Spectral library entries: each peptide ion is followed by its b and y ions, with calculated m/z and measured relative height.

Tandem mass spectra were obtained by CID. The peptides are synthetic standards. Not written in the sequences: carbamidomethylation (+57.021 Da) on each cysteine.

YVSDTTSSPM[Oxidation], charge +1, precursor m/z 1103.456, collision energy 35
[350.138, 3] y3+
[437.170, 3] y4+
[465.198, 3] b4+
[538.218, 3] y5+
[566.246, 3] b5+
[639.265, 10] y6+
[667.293, 6] b6+
[754.292, 11] y7+
[841.324, 100] y8+
[938.410, 7] b9+

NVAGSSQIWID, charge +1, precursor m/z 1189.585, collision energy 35
[433.208, 1] y3+
[644.300, 7] b7+
[674.351, 2] y5+
[757.384, 43] b8+
[761.383, 2] y6+
[905.436, 5] y8+
[943.463, 49] b9+
[976.473, 12] y9+
[1056.547, 100] b10+
[1075.542, 2] y10+

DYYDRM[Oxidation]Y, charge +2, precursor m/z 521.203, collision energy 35
[182.081, 7] y1+
[279.098, 33] b2+
[329.117, 3] y2+
[382.158, 11] y5++
[430.666, 9] b6++
[442.161, 9] b3+
[463.689, 5] y6++
[485.218, 7] y3+
[557.188, 3] b4+
[600.245, 36] y4+
[713.289, 4] b5+
[763.308, 100] y5+
[860.324, 14] b6+